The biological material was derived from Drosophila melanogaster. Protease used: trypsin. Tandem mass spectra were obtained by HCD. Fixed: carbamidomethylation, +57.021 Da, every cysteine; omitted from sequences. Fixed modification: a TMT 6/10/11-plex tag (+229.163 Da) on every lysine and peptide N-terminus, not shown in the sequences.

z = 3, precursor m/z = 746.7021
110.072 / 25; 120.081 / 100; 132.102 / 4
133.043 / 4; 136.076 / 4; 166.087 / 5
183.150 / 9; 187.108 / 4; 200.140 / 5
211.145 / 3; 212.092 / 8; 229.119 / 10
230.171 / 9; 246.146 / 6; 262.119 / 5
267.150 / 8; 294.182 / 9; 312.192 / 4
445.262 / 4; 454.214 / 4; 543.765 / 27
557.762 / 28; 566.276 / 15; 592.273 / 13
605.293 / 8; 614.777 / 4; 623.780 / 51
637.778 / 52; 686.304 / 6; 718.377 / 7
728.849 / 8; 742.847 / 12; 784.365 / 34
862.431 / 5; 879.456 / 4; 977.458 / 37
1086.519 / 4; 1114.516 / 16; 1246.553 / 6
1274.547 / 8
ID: SQCLGSDHCPITIFFNI
Certainty: 0.99
Molecular formula: C96[13C]4H153N24[15N]O29S2
Calculated monoisotopic mass: 2237.0812 Da
Backbone bonds with an ion: 11 of 16
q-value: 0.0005
Taxon: Drosophila melanogaster
Order not shown by the fragments: S1-Q2, G5-S6, T12-F15
Annotation: 110.072: immonium H, 120.081: immonium F, 132.102: y1, 133.043: immonium C(cam), 183.150: PI-CO internal, 211.145: PI internal, 229.119: y2-NH3, 230.171: whole tag, 246.146: y2, 262.119: FN internal, 294.182: PIT-H2O internal, 312.192: PIT internal, 445.262: b2, 557.762: b8 2+, 605.293: b3, 637.778: b9 2+, 686.304: b10 2+, 718.377: b4, 742.847: b11 2+, 784.365: b12-H2O 2+, 862.431: b6, 977.458: b7, 1086.519: a8, 1114.516: b8, 1246.553: a9, 1274.547: b9